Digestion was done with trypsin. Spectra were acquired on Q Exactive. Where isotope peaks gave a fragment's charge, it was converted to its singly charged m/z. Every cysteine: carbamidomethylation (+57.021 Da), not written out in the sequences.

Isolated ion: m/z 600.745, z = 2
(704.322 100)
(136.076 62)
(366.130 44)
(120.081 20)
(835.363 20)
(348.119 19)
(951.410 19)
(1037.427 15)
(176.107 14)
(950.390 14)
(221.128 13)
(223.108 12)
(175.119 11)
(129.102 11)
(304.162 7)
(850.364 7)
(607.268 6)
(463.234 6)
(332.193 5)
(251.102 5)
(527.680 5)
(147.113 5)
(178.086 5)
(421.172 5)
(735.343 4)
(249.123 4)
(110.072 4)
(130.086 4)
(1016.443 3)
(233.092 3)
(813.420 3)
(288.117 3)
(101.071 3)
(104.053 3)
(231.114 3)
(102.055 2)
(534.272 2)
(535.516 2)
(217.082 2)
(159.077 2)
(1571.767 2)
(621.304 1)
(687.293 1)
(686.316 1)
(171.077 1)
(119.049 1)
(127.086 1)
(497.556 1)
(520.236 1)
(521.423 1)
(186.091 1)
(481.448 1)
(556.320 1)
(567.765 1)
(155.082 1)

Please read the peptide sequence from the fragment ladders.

Neutral mass 1199.475 Da (precursor m/z 600.745, 2+).

y series, C-terminal end first, starting from the mass of water plus a proton (19.018):
y1 175.119: +156.101 = R
y2 304.162: +129.043 = E
y4 520.236: +216.074 = a gap that may be D + T, or E + S (this step gives no order)
y5 607.268: +87.032 = S
y6 704.322: +97.054 = P
y7 835.363: +131.041 = M
y8 950.390: +115.027 = D
y9 1037.427: +87.037 = S
Last y -> MH+ (whole peptide): 163.06 = Y

From a start of one proton (1.007), the b ions read from the N-terminal end:
b2 251.102: +250.095 = a gap that may be S + Y (this step gives no order)
b3 366.130: +115.028 = D

Partial sequence: YSDMPS<216.074>ER.

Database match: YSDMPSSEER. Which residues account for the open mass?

216.074 = SE (calculated 216.075)
Peptide mass: 1199.476 Da (calculated).

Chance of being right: 0.99
Peak annotations: 175.119 = y1; 304.162 = y2; 520.236 = y4; 607.268 = y5; 704.322 = y6; 835.363 = y7; 950.390 = y8; 1037.427 = y9; 251.102 = b2; 366.130 = b3; 686.316 = y6-H2O; 687.293 = y6-NH3; 233.092 = b2-H2O; 348.119 = b3-H2O; 223.108 = a2; 217.082 = int(SE); 102.055 = E immonium; 104.053 = M immonium; 136.076 = Y immonium